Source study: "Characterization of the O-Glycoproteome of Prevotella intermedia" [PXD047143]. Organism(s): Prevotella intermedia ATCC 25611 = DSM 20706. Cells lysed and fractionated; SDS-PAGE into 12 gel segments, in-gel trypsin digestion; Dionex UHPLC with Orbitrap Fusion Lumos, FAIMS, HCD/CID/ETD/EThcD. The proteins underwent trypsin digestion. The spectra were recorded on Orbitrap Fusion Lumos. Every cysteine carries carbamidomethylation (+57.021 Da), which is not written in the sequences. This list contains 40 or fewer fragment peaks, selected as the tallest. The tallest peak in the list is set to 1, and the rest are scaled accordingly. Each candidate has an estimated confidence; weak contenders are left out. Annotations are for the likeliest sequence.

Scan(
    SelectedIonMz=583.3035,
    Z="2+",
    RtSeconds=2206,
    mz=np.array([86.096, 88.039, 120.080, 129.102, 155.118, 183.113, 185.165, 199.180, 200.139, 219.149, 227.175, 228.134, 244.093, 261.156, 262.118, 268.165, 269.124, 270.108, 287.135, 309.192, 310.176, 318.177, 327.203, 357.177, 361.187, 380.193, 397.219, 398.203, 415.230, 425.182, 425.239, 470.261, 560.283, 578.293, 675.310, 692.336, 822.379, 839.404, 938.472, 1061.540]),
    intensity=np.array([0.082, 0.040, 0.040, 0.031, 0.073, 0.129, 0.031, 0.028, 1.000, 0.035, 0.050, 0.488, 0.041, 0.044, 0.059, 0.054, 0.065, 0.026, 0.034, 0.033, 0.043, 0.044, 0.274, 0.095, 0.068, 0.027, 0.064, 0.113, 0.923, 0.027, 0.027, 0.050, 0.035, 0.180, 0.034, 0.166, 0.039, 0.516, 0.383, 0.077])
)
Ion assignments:
* 261.156 = y2
* 318.177 = y3
* 415.230 = y4
* 578.293 = y5
* 692.336 = y6
* 839.404 = y7
* 938.472 = y8
* 228.134 = b2
* 327.203 = b3
* 129.102 = y1-H2O
* 397.219 = y4-H2O
* 398.203 = y4-NH3
* 675.310 = y6-NH3
* 822.379 = y7-NH3
* 309.192 = b3-H2O
* 310.176 = b3-NH3
* 200.139 = a2
* 262.118 = internal-FN
* 269.124 = internal-PGN
* 361.187 = internal-VFN
* 425.182 = internal-FNY
* 86.096 = Imm-L/I
* 120.080 = Imm-F
Plausible peptides: {"NLVFNYPGNK": "99%"}
Mass error: -0.3 ppm
Matched intensity: 85%
Bonds covered: 7 of 9
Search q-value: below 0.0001
Observed mass: 1164.592 Da
Order not fixed by the main ion series: N1-L2, N9-K10